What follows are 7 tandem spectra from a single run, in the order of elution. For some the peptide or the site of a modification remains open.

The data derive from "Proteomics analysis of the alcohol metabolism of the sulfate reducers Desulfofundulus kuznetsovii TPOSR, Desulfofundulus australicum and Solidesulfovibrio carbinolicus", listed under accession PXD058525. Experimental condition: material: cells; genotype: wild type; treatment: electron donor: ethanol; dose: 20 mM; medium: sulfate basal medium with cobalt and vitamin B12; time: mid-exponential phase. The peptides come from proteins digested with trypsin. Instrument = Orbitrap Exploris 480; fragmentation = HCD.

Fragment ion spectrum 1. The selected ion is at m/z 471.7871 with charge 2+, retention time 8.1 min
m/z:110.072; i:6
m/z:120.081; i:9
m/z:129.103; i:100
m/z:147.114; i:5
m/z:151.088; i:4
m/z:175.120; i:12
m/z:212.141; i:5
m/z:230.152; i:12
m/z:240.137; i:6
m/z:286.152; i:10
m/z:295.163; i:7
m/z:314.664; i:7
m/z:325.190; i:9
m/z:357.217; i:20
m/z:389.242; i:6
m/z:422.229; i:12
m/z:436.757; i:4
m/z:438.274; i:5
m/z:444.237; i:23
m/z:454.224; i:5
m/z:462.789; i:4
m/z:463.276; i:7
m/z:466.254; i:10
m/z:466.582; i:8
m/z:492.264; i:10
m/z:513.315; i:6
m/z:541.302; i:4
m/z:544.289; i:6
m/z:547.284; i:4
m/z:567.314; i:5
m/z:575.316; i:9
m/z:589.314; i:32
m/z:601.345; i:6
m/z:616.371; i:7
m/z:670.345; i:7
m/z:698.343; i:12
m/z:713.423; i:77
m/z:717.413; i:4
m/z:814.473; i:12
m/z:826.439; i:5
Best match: KTPGGIIEK, probability 99%
Source protein: Large ribosomal subunit protein uL24 (rplX, A0A4V0YR37); Location: 55-63; Stretches of unproven order: G4-I6, I7-E8
Assignments:
147.114,y1
389.242,y3
616.371,y6
713.423,y7
357.217,y7++
814.473,y8
230.152,b2
129.103,y1-H2O
212.141,b2-H2O
463.276,precursor-NH3++
325.190,int(PGGI)
438.274,int(PGGII)
567.314,int(PGGIIE)

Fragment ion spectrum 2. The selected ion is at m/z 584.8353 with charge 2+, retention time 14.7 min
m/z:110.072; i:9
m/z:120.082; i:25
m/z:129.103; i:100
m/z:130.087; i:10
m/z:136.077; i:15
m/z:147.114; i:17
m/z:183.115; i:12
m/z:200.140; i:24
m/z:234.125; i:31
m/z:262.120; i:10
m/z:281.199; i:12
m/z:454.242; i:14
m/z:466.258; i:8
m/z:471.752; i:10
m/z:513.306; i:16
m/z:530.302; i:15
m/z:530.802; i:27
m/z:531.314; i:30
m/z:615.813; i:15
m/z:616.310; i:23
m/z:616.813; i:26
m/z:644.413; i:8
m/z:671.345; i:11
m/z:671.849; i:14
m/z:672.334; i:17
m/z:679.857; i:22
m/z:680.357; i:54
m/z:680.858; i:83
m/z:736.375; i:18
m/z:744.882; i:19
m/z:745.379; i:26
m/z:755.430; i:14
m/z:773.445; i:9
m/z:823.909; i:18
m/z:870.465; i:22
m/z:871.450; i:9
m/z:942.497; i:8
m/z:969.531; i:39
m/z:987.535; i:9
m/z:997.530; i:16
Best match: no reliable match

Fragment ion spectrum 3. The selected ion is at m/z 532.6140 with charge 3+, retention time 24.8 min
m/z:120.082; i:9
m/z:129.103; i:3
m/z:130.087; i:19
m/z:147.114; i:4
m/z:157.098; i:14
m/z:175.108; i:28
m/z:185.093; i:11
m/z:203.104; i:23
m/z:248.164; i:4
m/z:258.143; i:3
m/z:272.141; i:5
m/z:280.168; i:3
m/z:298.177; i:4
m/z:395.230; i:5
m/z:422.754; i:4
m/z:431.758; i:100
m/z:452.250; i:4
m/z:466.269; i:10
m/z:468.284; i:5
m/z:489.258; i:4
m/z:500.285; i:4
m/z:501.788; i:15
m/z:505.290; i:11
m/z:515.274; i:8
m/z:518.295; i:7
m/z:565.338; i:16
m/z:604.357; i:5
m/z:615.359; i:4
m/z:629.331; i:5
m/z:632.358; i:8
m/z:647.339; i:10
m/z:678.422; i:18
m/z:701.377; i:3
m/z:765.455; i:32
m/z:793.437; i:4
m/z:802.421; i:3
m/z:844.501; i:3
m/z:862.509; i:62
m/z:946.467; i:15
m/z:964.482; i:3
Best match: RFQTVST[-18.0106]FEEITR, probability 20% / RFQTVS[-18.0106]TFEEITR, probability 20%
Too few site-determining ions to place the modification firmly.
Assignments (first sequence):
518.295,y4
647.339,y5
964.482,y8
632.358,b5
802.421,b7
500.285,y4-H2O
629.331,y5-H2O
946.467,y8-H2O
515.274,b4-H2O
258.143,b4-H2O++
701.377,b6-H2O
604.357,a5
120.082,immonium F

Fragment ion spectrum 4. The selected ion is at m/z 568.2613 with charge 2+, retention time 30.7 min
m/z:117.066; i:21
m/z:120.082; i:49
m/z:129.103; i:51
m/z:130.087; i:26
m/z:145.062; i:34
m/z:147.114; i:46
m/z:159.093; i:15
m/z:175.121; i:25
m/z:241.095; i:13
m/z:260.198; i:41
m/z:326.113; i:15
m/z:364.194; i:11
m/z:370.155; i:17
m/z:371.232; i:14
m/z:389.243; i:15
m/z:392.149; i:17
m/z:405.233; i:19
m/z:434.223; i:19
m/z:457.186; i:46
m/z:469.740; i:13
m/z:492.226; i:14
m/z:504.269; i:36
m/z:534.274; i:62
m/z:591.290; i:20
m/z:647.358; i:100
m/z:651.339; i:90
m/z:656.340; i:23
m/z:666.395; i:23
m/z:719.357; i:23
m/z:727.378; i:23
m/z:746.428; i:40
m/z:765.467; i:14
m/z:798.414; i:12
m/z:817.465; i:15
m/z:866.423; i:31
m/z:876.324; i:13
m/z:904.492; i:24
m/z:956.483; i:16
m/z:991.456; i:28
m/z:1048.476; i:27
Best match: SGN[-17.0265]GWFDELK, probability 65%
Assignments:
147.114,y1
260.198,y2
389.243,y3
504.269,y4
651.339,y5
991.456,y8
1048.476,y9
145.062,b2
876.324,b8
129.103,y1-H2O
130.087,y1-NH3
371.232,y3-H2O
117.066,a2
392.149,int(FDE)
120.082,immonium F
159.093,immonium W

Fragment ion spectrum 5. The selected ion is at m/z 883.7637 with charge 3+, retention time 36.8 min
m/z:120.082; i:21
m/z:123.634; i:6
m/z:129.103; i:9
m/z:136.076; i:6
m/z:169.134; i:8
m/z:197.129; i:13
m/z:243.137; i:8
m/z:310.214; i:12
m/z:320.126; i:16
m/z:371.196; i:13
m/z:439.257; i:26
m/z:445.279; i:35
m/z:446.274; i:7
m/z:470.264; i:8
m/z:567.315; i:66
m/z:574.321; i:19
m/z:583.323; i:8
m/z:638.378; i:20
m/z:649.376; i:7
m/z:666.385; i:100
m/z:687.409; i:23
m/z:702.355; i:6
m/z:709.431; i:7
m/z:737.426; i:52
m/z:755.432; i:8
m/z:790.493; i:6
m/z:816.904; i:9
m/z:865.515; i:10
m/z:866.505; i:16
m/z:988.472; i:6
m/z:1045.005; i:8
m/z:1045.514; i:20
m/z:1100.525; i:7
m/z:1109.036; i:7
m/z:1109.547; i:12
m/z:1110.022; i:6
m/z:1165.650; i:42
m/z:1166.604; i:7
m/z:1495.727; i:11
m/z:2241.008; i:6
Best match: N[+0.9840]GFLQIDEVHPEYYQIVQAGGDR, probability 75%
Assignments:
702.355,y7
1495.727,y13
988.472,y17++
1045.005,y18++
1109.036,y19++
320.126,b3
1100.525,y19-NH3++
120.082,immonium F
136.076,immonium Y
1109.547,y19++ iso1

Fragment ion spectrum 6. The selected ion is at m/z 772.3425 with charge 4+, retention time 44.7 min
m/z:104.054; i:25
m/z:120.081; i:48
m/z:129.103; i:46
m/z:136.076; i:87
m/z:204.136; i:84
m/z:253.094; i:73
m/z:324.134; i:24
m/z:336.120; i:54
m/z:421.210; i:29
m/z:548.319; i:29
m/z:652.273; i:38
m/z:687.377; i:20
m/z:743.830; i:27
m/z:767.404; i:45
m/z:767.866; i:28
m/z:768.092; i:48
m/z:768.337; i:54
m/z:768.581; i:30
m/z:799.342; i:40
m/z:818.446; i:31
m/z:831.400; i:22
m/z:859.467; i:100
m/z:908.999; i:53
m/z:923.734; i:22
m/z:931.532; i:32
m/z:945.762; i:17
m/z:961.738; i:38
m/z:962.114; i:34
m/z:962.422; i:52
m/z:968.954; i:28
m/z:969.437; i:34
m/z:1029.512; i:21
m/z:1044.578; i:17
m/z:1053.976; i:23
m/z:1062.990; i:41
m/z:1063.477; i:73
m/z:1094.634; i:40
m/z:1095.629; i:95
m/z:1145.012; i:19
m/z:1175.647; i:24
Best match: DHAGVGDFYGMFEAQEIFDRIPYADGK + a calcium ion in place of two protons (+37.947 Da) (site open), probability 40%
Assignments:
204.136,y2
968.954,y16++
1062.990,y18++
253.094,b2
324.134,b3
652.273,b7
799.342,b8
961.738,b25+++
129.103,y1-H2O
767.404,y13-H2O++
1053.976,y18-H2O++
768.092,precursor-NH3++++
104.054,immonium M
120.081,immonium F
136.076,immonium Y
768.337,precursor-NH3++++ iso1

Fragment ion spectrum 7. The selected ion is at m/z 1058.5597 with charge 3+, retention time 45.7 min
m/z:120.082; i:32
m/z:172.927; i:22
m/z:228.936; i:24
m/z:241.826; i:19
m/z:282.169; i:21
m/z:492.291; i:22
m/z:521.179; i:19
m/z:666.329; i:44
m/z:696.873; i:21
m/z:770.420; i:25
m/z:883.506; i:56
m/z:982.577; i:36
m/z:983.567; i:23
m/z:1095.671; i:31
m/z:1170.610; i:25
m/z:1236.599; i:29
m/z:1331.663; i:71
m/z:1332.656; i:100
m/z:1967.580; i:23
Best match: SLRDNIAIVLQETQLFPMSVHDNIAYGK via the M+1 peak, probability 55%
Assignments:
1331.663,y12
666.329,y12++
770.420,b7
883.506,b8
982.577,b9
1095.671,b10
120.082,immonium F
1332.656,y12 iso1